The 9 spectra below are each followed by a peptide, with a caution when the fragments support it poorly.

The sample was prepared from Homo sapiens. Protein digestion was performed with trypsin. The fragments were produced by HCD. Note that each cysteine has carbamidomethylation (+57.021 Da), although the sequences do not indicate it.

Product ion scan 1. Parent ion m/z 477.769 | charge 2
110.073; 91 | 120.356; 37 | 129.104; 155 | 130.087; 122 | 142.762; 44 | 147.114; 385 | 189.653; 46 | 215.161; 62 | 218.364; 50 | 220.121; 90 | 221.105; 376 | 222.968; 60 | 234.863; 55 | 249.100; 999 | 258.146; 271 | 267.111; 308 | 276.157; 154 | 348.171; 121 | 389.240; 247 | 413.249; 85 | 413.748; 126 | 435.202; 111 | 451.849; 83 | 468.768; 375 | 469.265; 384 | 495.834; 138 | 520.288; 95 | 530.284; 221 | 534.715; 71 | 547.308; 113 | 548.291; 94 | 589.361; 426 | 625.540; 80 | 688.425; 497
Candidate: Q(+0.98)HVSIIEK
Conf.: 99%
Elemental formula: C42H71N11O14 | Explained intensity: 73% | Protein match: Lanosterol 14-alpha demethylase (CYP51A1, Q16850)
Peak labels: H immonium at 110.07, y1-H2O at 129.10, y1-NH3 at 130.09, y1 at 147.11, b2-H2O at 249.10, y2-H2O at 258.15, b2 at 267.11, y2 at 276.16, b3-H2O at 348.17, y3 at 389.24, y7++ at 413.25, b4-H2O at 435.20, parent-H2O++ at 468.77, parent-H2O++ iso1 at 469.27, b5-H2O at 548.29, y5 at 589.36, y6 at 688.43

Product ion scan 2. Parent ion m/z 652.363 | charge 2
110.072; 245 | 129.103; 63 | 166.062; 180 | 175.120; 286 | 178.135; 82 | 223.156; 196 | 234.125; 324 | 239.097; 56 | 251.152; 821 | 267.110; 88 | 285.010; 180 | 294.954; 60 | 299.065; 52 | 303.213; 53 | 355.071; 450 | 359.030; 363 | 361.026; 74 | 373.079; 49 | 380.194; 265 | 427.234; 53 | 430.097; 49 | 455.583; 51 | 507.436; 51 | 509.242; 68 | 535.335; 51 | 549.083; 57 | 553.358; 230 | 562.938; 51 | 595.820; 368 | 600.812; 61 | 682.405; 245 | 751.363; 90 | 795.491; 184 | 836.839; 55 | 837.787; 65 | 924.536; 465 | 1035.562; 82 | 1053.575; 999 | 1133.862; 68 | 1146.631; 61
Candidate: LHEEIEHLKR
Conf.: 99%
Elemental formula: C57H94N18O17 | Explained intensity: 64%
Peak labels: H immonium at 110.07, y1 at 175.12, a2 at 223.16, b2 at 251.15, internal HE at 267.11, y2 at 303.21, b3 at 380.19, b4 at 509.24, y4 at 553.36, y9++ at 595.82, y5 at 682.41, b6 at 751.36, y6 at 795.49, y7 at 924.54, y8-H2O at 1035.56, y8 at 1053.58

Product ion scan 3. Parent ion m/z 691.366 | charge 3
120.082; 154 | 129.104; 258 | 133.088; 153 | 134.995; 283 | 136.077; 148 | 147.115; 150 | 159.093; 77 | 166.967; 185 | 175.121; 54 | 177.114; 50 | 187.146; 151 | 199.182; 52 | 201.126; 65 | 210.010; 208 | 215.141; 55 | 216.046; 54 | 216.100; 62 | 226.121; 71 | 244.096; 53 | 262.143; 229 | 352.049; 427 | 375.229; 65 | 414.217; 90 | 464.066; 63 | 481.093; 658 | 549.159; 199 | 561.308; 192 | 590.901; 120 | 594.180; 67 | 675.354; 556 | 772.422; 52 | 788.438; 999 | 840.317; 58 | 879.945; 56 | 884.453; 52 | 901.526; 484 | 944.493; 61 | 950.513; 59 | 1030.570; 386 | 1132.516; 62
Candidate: (+42.01)-QKILDKCNEIINWLDK
Conf.: 95%
Elemental formula: C92H150N24O28S | Explained intensity: 50% | Protein match: Heat shock cognate 71 kDa protein (HSPA8, P11142)
Peak labels: y1-H2O at 129.10, y1 at 147.12, W immonium at 159.09, internal NE-CO at 216.10, internal NE at 244.10, y2 at 262.14, y3 at 375.23, internal INW at 414.22, y4 at 561.31, y5 at 675.35, y6 at 788.44, y7 at 901.53, y8 at 1030.57

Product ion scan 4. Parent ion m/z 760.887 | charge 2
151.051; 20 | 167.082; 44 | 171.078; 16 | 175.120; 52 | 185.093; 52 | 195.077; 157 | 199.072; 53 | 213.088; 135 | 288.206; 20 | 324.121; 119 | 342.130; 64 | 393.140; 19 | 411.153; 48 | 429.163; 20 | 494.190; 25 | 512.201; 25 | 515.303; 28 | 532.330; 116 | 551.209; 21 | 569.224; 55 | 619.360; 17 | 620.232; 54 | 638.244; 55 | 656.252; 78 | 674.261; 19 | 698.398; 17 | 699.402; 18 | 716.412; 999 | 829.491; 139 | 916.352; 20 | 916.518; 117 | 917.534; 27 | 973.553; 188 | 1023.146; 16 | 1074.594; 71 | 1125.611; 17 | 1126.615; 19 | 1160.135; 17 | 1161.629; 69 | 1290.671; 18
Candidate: (+42.01)-TSESTGSLPSPFLR
Conf.: 99%
Elemental formula: C66H105N17O24 | Explained intensity: 71% | Protein match: Proteasome assembly chaperone 1 (PSMG1, O95456)
Peak labels: internal PS-H2O at 167.08, y1 at 175.12, internal PS at 185.09, b2-H2O at 213.09, y2 at 288.21, b3-H2O at 342.13, b4-H2O at 429.16, y4-NH3 at 515.30, y4 at 532.33, y5 at 619.36, b7-H2O at 674.26, y6-H2O at 698.40, y6 at 716.41, y7 at 829.49, y8 at 916.52, y9 at 973.55, y10 at 1074.59, y11 at 1161.63, y12 at 1290.67

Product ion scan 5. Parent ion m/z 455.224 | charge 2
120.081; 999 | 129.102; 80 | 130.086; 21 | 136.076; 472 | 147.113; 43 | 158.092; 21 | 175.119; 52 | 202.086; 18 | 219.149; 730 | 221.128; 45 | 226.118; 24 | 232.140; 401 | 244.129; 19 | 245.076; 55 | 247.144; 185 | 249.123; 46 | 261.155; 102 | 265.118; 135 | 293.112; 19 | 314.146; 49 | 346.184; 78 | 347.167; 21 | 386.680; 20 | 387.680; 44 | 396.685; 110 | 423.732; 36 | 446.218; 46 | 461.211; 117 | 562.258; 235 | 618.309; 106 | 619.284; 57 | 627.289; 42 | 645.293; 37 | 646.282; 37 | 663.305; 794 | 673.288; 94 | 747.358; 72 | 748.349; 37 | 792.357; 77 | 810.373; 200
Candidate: VFTTNN(+0.98)GR
Conf.: 95%
Elemental formula: C38H60N12O14 | Explained intensity: 72% | Protein match: Histone deacetylase complex subunit SAP18 (SAP18, O00422)
Peak labels: F immonium at 120.08, y1-NH3 at 158.09, y1 at 175.12, a2 at 219.15, internal FT-CO at 221.13, y2 at 232.14, b2 at 247.14, internal FT at 249.12, y3 at 347.17, y7-H2O++ at 396.69, parent-H2O++ at 446.22, y4 at 461.21, y5 at 562.26, y6-H2O at 645.29, y6-NH3 at 646.28, y6 at 663.31, y7-H2O at 792.36, y7 at 810.37

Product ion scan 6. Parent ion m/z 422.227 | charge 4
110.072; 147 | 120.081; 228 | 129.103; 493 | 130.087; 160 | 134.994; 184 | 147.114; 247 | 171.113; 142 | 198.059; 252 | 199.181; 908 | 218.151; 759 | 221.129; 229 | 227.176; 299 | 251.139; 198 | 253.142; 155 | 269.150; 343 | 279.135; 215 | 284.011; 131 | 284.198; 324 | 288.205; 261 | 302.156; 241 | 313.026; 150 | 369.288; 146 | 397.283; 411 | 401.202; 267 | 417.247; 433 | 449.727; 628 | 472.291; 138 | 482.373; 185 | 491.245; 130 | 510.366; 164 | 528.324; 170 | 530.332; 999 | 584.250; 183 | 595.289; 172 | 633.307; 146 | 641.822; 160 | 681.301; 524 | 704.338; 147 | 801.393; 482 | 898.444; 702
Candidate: LILGLMM(+15.99)PPAHYDAK
Conf.: 55%
Alternative assignments: LILGLM(+15.99)MPPAHYDAK, 40%
Protein match: Annexin A6 (ANXA6, P08133)
Peak labels (top candidate): H immonium at 110.07, y1-H2O at 129.10, y1-NH3 at 130.09, y1 at 147.11, internal LG at 171.11, a2 at 199.18, y2 at 218.15, b2 at 227.18, internal ILG at 284.20, internal GLM at 302.16, a4 at 369.29, b4 at 397.28, y7++ at 401.20, y8++ at 449.73, a5 at 482.37, b5 at 510.37, internal PAHYD at 584.25, y5 at 633.31, internal PPAHYD at 681.30, y6 at 704.34, y7 at 801.39, y8 at 898.44

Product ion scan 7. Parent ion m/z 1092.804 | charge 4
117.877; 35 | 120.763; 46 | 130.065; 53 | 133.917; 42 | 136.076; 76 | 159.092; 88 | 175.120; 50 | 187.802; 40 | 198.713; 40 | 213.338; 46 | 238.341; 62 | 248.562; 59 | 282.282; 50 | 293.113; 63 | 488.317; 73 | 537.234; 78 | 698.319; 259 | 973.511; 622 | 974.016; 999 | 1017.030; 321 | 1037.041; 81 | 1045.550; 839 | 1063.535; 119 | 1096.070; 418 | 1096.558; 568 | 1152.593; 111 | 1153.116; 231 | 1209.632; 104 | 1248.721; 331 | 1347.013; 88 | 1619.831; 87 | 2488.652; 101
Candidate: GHDISADYWSLGILMYELLTGSPPFSGPDPMKTYNIILR
Conf.: 60%
Peak labels: Y immonium at 136.08, W immonium at 159.09, y1 at 175.12, internal YE at 293.11, y17++ at 973.51, y17++ iso1 at 974.02, y18++ at 1017.03, y19-NH3++ at 1037.04, y19++ at 1045.55, y20++ at 1096.07, y21++ at 1152.59, y10 at 1248.72

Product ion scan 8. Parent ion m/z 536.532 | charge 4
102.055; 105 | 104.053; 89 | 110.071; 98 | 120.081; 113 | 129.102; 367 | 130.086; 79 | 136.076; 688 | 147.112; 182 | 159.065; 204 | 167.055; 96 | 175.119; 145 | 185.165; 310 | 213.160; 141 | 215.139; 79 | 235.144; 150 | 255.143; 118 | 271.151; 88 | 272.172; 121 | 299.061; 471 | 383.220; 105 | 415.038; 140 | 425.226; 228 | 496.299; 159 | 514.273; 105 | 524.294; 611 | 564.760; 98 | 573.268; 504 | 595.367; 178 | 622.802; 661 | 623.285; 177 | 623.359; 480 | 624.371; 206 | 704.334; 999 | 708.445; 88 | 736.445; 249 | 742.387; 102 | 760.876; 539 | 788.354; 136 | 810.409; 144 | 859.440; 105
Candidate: RNPGVVIYVNSRPCCVPR
Conf.: 99%
Elemental formula: C91H151N31O25S2 | Explained intensity: 68% | Protein match: Large ribosomal subunit protein mL43 (MRPL43, Q8N983)
Peak labels: Y immonium at 136.08, y1 at 175.12, internal VI-CO at 185.17, internal VI at 213.16, y2-NH3 at 255.14, b2 at 271.15, y2 at 272.17, b4 at 425.23, a5 at 496.30, b5 at 524.29, y9-NH3++ at 564.76, y9++ at 573.27, a6 at 595.37, y10++ at 622.80, b6 at 623.36, y11++ at 704.33, b7 at 736.45, y12++ at 760.88, y6 at 788.35, y13++ at 810.41

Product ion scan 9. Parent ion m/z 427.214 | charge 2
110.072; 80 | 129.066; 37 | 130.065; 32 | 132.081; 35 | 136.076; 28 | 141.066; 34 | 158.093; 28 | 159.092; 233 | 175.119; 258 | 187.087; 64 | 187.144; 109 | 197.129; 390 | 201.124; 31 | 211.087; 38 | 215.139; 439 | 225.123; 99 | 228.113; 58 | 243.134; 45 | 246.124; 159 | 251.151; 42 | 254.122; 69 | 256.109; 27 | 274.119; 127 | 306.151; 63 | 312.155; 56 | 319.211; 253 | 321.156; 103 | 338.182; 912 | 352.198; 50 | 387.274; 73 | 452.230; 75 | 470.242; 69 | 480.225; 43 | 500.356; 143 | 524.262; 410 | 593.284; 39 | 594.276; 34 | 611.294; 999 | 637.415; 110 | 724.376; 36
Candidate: ELSWYR
Conf.: 99%
Elemental formula: C40H56N10O11 | Explained intensity: 69%
Peak labels: Y immonium at 136.08, y1-NH3 at 158.09, W immonium at 159.09, y1 at 175.12, internal LS at 201.12, a2 at 215.14, b2-H2O at 225.12, b2 at 243.13, internal SW-CO at 246.12, internal SW-H2O at 256.11, internal SW at 274.12, y4++ at 306.15, b3-H2O at 312.16, y2-NH3 at 321.16, y2 at 338.18, y3 at 524.26, y4-H2O at 593.28, y4 at 611.29, y5 at 724.38